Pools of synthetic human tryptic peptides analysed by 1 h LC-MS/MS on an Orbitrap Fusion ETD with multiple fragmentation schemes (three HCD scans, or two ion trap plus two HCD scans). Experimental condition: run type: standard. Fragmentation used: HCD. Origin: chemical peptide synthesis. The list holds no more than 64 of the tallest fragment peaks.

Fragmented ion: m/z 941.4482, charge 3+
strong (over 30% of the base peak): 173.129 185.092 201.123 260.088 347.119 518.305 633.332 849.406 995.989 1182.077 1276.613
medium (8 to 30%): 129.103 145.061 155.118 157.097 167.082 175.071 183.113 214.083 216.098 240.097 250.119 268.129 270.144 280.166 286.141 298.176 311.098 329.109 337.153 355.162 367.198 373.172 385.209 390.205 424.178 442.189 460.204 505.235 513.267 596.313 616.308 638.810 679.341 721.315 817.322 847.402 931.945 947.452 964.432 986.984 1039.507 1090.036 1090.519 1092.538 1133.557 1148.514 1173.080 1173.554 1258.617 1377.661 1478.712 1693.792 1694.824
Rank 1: LSSGDPSTSPSLSQTTPSKDTDDQSRK
Certainty: very high, 99%
Close rivals: none
Mods: none | Molecular formula: C113H188N34O50 | Monoisotopic mass: 2821.3214 Da | Precursor error: +0.5 ppm | Cleavages seen: 15 of 26 | Precursor neutral mass: 2821.323 Da | Order taken from the database: L1-S2, S3-D5, P6-S7, S11-L12, S13-Q14, P17-S18, T21-D22, Q24-K27
Fragment annotation: 129.10 y1-H2O; 145.06 internal-SG; 157.10 internal-PS-CO; 167.08 internal-PS-H2O; 173.13 a2; 175.07 internal-SS; 183.11 b2-H2O; 185.09 internal-PS; 201.12 b2; 216.10 internal-SQ; 260.09 internal-SGD; 268.13 internal-PST-H2O; 270.14 b3-H2O; 280.17 internal-PSL-H2O; 286.14 internal-PST; 298.18 internal-PSL; 347.12 internal-SSGD; 373.17 internal-PSTS; 385.21 internal-SPSL; 442.19 b5-H2O; 460.20 b5; 513.27 internal-PSLSQ; 518.31 y4; 616.31 y5-NH3; 633.33 y5; 638.81 y11++; 847.40 y15++; 849.41 y7; 947.45 y17++; 964.43 y8; 986.98 y18-H2O++; 995.99 y18++; 1039.51 y19++; 1090.04 y20++; 1092.54 y9; 1173.55 y22-NH3++; 1182.08 y22++; 1276.61 y11; 1377.66 y12; 1478.71 y13; 1693.79 y15